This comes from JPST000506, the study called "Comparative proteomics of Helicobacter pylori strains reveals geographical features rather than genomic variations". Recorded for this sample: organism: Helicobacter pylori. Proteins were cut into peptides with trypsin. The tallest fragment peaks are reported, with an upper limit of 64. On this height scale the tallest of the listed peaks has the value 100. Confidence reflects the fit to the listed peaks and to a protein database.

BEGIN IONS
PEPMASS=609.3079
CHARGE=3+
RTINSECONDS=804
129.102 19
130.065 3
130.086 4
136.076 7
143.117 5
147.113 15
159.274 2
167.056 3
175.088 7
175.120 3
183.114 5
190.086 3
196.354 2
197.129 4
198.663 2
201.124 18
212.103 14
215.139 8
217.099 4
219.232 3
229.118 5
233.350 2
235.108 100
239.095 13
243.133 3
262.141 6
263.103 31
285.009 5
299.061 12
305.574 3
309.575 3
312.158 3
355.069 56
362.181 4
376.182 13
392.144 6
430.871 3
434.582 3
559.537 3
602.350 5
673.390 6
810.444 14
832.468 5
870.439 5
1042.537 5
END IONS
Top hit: DFELNPNSVHALINDK 0.99
Calculated monoisotopic mass: 1824.9006 Da
Precursor error: +0.7 ppm
Backbone bonds with an ion: 8 of 15
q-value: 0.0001
Order not shown by the fragments: D1-F2, L4-V9
Fragment assignments: 129.102: y1-H2O; 130.086: y1-NH3; 147.113: y1; 212.103: int NP; 215.139: int EL-CO; 235.108: a2; 243.133: int EL; 262.141: y2; 263.103: b2; 376.182: y3; 392.144: b3; 602.350: y5; 673.390: y6; 810.444: y7